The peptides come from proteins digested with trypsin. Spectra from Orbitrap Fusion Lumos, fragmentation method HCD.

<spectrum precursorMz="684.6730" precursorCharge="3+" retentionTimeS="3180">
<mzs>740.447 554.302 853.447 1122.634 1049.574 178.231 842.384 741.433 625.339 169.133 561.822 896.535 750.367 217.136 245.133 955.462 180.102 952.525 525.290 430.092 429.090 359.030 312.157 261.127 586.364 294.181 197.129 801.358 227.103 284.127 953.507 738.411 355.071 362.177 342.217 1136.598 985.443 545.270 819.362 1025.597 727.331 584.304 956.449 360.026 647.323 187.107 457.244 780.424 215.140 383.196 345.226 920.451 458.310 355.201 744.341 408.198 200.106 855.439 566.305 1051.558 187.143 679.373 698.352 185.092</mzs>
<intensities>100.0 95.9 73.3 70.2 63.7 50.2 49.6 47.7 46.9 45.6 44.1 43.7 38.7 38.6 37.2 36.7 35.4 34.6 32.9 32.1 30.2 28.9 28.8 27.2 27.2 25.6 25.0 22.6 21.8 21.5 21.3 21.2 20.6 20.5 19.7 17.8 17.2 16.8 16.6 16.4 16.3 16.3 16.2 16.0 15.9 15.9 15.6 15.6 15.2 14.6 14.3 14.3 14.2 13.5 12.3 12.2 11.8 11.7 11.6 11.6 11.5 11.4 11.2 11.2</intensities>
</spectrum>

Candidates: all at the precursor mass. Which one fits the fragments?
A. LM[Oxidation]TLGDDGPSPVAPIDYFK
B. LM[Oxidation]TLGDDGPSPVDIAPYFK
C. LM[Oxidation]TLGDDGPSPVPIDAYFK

Answer: B
The b and y ion matches total 10 for A, 13 for B and 10 for C.

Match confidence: confident
Labelled peaks:
554.302: y4
853.447: y7
1049.574: y9
625.339: y5
952.525: y8
525.290: y9^2+
312.157: internal-PVD
261.127: b2
294.181: y2
197.129: b2-CH4SO
801.358: b8-H2O
738.411: y6
362.177: b3
1136.598: y10
985.443: b10-H2O
819.362: b8
647.323: b6
457.244: y3
744.341: b7-H2O
Probably mixed in: GAATTTVITLPEGVGPGAIIGR (3+), giving b3 200.106, y3 345.226, y4 458.310, y8 740.447, y10 896.535, y12 1122.634